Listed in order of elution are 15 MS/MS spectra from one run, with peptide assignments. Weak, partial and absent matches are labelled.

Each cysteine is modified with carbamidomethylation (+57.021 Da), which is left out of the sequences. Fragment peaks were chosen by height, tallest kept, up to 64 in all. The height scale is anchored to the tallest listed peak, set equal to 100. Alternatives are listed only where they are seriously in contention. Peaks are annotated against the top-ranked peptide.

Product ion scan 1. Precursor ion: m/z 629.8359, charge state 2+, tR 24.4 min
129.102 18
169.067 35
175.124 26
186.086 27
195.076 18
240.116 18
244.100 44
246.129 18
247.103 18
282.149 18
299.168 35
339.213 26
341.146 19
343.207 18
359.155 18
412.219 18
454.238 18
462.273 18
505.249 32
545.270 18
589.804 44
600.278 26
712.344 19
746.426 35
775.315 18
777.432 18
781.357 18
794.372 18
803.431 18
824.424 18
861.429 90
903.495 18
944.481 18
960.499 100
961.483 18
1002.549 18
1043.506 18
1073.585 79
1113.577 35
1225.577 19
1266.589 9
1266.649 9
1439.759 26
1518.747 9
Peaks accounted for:
m/z 129.102: y1-H2O
m/z 186.086: b2
m/z 282.149: b3-NH3
m/z 299.168: b3
m/z 341.146: internal ETQ-H2O
m/z 359.155: internal ETQ
m/z 861.429: y7
m/z 960.499: y8
m/z 1073.585: y9
Matches:
1. GQIVDQIETQK | toss-up, 50%
2. something unlisted | toss-up, 50%

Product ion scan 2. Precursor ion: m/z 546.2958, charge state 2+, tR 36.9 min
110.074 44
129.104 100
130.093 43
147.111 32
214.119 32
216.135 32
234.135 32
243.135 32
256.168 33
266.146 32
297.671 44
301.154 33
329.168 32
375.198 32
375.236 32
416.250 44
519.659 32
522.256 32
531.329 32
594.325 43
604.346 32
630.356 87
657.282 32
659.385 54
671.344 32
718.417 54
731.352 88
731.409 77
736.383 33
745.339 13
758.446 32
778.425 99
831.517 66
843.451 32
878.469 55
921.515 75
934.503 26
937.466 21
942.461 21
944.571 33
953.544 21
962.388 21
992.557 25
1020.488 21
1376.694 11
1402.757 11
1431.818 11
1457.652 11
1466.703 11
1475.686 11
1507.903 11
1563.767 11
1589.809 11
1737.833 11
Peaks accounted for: -
Matches: unknown

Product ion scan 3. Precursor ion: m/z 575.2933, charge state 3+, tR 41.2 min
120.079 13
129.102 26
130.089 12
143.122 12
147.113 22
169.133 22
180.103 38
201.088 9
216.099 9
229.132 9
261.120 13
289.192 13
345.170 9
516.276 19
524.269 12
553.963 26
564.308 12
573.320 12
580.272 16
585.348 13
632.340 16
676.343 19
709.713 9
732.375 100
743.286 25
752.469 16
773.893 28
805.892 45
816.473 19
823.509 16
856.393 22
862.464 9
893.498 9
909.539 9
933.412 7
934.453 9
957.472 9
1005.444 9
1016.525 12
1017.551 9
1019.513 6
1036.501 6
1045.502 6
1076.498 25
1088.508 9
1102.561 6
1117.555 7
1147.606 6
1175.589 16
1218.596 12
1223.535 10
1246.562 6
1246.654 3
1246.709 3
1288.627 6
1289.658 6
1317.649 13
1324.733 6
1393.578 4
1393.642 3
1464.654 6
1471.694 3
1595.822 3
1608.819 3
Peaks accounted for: -
Matches: not identified

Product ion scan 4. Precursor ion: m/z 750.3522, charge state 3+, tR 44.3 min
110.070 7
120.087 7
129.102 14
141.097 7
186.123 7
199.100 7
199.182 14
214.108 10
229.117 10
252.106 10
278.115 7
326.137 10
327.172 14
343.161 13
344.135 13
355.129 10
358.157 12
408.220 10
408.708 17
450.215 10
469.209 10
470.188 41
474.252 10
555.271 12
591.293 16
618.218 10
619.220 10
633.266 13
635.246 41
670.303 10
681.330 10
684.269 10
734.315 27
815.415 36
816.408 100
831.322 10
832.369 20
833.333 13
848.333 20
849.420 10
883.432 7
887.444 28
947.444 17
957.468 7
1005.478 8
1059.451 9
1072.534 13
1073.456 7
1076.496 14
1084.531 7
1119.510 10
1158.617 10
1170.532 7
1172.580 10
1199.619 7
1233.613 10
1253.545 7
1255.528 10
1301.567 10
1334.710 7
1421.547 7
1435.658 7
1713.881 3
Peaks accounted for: -
Matches: none found

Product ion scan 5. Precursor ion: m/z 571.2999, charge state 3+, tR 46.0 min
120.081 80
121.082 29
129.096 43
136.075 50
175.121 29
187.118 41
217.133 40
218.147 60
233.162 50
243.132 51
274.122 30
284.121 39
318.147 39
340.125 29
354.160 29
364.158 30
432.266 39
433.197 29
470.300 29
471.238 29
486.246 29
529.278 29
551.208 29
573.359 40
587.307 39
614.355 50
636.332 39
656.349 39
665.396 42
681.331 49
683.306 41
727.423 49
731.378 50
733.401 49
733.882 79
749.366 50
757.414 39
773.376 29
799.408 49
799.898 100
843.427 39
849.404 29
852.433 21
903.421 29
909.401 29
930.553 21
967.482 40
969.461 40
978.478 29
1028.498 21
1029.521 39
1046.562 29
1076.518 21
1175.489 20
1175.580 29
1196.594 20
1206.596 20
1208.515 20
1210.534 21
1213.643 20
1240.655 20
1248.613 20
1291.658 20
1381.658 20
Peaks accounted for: -
Matches: no peptide assigned

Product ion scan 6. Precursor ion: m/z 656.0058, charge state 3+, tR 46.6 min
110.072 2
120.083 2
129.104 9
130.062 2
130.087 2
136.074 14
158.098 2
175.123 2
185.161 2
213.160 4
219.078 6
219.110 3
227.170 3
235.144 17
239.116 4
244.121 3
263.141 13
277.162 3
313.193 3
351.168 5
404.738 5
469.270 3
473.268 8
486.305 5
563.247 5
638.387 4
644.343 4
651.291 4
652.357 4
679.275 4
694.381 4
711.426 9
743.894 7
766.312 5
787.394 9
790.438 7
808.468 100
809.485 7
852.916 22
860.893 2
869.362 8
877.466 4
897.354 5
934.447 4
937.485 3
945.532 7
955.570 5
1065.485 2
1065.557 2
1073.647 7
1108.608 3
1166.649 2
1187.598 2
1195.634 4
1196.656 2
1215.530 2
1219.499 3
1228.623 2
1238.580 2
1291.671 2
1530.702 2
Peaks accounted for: -
Matches: none found

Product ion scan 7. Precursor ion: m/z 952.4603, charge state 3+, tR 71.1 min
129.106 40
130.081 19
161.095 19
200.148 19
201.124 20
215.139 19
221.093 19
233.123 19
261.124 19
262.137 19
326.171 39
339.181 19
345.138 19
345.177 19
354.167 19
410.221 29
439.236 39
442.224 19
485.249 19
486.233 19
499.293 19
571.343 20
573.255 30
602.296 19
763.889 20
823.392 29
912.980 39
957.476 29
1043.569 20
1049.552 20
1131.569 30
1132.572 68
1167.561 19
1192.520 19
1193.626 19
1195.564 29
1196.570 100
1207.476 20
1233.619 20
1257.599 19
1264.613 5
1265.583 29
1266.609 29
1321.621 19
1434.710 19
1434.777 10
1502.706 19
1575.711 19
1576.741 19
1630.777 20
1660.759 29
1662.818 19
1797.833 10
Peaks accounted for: -
Matches: no confident match

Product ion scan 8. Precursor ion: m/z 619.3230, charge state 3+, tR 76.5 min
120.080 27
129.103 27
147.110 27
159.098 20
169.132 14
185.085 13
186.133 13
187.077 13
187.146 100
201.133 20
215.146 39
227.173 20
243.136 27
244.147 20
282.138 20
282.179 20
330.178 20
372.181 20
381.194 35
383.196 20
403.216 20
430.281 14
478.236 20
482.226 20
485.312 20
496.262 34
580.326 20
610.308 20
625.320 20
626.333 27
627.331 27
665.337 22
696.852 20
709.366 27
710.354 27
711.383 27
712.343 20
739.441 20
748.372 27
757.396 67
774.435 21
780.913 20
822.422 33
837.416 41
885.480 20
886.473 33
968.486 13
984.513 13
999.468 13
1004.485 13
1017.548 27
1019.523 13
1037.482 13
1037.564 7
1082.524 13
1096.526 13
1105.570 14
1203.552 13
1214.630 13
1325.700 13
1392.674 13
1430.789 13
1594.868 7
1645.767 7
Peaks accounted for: -
Matches: none found

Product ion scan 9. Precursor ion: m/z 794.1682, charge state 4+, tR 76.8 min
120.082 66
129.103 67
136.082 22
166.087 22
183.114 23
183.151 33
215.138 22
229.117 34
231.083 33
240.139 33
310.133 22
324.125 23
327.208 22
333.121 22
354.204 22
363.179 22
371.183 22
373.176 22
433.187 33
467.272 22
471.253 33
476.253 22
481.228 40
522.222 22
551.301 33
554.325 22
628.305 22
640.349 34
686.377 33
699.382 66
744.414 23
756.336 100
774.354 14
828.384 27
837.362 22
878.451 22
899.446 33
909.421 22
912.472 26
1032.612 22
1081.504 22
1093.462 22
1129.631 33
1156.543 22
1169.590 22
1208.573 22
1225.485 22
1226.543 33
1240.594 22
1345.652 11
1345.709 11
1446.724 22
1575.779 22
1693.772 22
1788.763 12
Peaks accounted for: -
Matches: no confident match

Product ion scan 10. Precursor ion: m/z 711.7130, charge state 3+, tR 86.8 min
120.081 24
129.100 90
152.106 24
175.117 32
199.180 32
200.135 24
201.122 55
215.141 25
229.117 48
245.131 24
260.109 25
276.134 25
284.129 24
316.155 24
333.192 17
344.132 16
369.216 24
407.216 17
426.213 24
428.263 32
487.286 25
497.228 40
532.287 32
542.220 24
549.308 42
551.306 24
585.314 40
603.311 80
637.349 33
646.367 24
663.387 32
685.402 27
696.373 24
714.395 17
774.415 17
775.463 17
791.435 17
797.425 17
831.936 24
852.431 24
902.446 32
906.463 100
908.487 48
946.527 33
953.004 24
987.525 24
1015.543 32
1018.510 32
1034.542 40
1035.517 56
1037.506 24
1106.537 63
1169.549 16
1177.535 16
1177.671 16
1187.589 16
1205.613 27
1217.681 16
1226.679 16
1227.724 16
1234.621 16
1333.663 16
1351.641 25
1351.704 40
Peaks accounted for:
m/z 120.081: F immonium
m/z 175.117: y1
m/z 201.122: a2
m/z 229.117: b2
m/z 532.287: y4-NH3
m/z 549.308: y4
m/z 696.373: b6-H2O
m/z 774.415: y6-NH3
m/z 791.435: y6
m/z 831.936: y14++
m/z 906.463: y7
m/z 953.004: y16++
Matches:
1. VELESRLEGLTDEINFLR | very likely, 85%
2. something unlisted | long shot, 15%
PTMs: none
Formula: C93H153N25O32
Intensity explained: 23%

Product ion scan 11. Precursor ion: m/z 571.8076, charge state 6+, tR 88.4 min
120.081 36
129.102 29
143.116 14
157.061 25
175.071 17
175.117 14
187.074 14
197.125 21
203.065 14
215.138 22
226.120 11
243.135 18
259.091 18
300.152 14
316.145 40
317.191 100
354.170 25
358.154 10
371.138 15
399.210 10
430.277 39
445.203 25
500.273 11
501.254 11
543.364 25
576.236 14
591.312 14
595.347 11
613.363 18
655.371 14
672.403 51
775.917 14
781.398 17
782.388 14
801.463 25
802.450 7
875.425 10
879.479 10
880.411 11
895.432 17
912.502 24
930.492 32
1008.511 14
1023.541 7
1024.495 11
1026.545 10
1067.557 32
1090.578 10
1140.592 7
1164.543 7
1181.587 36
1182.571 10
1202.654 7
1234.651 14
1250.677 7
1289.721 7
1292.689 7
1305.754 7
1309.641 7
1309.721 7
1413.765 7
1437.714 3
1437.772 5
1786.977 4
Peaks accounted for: -
Matches: not identified

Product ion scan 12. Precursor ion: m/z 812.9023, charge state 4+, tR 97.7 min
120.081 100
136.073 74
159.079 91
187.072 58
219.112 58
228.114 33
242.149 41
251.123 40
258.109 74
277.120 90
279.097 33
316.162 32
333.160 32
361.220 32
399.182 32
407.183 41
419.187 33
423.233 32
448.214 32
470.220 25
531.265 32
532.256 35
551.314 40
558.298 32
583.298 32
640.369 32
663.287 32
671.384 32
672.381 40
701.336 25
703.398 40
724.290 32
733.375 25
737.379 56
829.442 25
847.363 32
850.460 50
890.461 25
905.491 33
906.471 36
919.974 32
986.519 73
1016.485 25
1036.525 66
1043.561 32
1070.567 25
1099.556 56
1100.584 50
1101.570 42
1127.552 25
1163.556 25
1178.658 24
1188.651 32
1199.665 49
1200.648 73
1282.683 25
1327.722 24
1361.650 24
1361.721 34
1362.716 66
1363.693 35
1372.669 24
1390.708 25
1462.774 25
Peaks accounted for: -
Matches: unassigned

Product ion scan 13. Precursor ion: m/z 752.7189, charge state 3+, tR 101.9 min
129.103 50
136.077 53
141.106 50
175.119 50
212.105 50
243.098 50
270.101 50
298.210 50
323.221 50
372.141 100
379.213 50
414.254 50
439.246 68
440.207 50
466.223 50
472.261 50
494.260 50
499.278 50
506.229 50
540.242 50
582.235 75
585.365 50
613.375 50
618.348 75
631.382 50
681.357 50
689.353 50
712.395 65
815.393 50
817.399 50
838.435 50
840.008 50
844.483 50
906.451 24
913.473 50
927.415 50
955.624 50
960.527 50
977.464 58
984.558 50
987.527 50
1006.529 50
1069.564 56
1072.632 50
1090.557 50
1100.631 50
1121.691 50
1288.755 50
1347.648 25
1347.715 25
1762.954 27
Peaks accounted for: -
Matches: no confident match

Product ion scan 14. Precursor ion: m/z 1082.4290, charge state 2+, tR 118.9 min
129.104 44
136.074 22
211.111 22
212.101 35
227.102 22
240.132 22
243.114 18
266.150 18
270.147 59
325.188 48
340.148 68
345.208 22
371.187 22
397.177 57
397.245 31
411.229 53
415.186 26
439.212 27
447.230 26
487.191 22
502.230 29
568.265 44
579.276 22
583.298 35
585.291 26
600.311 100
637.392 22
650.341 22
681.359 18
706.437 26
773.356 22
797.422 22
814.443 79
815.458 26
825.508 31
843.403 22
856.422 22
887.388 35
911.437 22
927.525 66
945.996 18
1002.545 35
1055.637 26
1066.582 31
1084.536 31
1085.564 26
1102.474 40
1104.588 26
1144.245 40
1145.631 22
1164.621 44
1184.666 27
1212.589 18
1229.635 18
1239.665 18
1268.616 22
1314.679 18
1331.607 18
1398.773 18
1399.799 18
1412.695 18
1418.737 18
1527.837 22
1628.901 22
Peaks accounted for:
m/z 136.074: Y immonium
m/z 579.276: b4
Matches:
1. YQRMYGCDWDDETGDPR | toss-up, 40%
2. something unlisted | toss-up, 60%

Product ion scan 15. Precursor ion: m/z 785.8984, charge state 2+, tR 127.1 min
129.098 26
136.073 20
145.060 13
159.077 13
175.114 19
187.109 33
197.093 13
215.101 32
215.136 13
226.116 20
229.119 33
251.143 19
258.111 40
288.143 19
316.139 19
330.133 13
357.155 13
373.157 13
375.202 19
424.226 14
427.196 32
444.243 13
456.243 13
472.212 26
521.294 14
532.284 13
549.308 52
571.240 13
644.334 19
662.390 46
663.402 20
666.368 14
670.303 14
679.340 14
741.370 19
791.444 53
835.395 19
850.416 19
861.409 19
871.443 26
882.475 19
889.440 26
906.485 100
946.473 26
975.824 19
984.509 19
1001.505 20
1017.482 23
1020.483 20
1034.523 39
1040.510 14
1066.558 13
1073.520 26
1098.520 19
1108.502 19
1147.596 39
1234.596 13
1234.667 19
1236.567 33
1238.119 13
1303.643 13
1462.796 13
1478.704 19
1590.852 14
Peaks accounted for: -
Matches: no confident match

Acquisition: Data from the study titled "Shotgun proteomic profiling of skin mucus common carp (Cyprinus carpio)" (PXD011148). The sample material stems from Cyprinus carpio. The digesting enzyme was trypsin. Spectrometer: TripleTOF 5600.